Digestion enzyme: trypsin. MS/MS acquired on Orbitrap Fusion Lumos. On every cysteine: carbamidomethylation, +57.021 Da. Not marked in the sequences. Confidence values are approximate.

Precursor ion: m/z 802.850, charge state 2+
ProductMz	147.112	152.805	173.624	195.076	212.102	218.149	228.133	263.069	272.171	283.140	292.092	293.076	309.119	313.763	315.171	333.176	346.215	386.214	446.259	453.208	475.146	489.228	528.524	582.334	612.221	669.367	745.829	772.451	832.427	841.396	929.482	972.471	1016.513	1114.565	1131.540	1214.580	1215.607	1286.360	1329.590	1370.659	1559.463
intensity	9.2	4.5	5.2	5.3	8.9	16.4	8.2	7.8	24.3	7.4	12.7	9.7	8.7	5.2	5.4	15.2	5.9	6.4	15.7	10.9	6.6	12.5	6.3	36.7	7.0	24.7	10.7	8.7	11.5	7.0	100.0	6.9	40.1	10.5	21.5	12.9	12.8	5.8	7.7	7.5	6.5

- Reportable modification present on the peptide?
  Yes, it is modified: oxidation on M4.

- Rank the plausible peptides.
  NPDM[+15.9949]DSPYSPVNPR
Estimated confidence: 0.99

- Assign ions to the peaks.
  272.17  y(2)
386.21  y(3)
582.33  y(5)
669.37  y(6)
832.43  y(7)
929.48  y(8)
1016.51  y(9)
1131.54  y(10)
745.83  y(13)(2+)
212.10  b(2)
1214.58  y(11)-CH4SO
195.08  b(2)-NH3
309.12  b(3)-H2O
612.22  b(6)-CH4SO
263.07  int. DM[+15.9949]
475.15  int. PDM[+15.9949]D